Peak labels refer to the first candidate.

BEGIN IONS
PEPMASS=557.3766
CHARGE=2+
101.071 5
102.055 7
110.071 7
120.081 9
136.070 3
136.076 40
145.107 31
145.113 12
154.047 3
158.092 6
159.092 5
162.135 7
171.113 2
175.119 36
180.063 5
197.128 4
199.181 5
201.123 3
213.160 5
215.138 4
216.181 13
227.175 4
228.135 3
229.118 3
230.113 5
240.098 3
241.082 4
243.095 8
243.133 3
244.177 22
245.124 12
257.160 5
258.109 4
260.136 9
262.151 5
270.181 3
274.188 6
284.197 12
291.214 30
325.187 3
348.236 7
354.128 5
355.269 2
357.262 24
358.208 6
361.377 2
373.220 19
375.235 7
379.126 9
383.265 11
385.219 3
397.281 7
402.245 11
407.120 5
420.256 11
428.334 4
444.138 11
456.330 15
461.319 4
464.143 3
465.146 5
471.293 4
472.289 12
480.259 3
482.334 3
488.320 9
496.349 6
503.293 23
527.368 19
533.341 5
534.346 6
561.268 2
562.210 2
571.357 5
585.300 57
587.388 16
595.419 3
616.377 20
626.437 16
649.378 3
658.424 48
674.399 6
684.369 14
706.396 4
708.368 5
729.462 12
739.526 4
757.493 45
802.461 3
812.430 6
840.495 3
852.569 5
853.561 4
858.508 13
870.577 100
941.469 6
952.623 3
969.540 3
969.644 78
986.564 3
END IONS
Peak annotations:
* 175.119 = y1+
* 262.151 = y2+
* 375.235 = y3+
* 488.320 = y4+
* 587.388 = y5+
* 658.424 = y6+
* 757.493 = y7+
* 870.577 = y8+
* 244.177 = b1+
* 357.262 = b2+
* 456.330 = b3+
* 527.368 = b4+
* 626.437 = b5+
* 739.526 = b6+
* 158.092 = y1-NH3+
* 245.124 = y2-NH3+
* 358.208 = y3-NH3+
* 471.293 = y4-NH3+
* 852.569 = y8-H2O+
* 216.181 = a1+
* 428.334 = a3+
* 270.181 = VAV internal
* 284.197 = LVA internal
* 383.265 = LVAV internal
* 397.281 = AVLL internal
Interpretation: [+144.1021]-VLVAVLLSR [99%]
Modified residues: an iTRAQ 4-plex tag on the N-terminus; Molecular formula: C49[13C]3H96N13[15N]O12; Monoisotopic mass: 1112.7403 Da; Mass error: -1.5 ppm; From protein: Stalled ribosome sensor GCN1 (Gcn1, E9PVA8); Location: 568-576; Residues whose order the peaks leave open: none

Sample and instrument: Species of origin: Mus musculus. Digestion: trypsin. The peptides were measured on Q Exactive.